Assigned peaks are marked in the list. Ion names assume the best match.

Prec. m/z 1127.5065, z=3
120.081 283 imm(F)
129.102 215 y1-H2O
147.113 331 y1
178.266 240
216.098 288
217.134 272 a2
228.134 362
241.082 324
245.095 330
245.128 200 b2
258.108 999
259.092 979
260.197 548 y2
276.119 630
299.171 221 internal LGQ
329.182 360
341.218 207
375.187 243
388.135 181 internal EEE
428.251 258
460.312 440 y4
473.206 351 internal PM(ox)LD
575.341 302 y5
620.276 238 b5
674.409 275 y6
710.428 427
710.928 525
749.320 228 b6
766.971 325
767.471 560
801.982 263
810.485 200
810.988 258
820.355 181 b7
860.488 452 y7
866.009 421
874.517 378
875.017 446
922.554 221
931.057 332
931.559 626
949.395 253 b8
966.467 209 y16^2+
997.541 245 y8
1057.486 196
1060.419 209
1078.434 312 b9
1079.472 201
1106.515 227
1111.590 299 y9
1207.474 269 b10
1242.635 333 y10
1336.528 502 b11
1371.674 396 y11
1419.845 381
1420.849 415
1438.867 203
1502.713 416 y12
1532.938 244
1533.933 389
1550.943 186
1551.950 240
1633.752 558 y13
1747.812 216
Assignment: FPM(ox)LDEAEEEELGQIMMEMNHWVDTVLK (prob. 98%)
Elemental formula: C147H226N34O49S4 | Mass error: -4.3 ppm | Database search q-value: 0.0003 | Protein's organism: Saccharomyces cerevisiae | Measured neutral mass: 3379.498 Da | Stretches of unproven order: F1-P2, M3-D5, G13-I15, T25-V26

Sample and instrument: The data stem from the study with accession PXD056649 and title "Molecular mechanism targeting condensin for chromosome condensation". Sample organism: Saccharomyces cerevisiae. Digestion enzyme: trypsin. For these measurements the instrument was Orbitrap Fusion Lumos.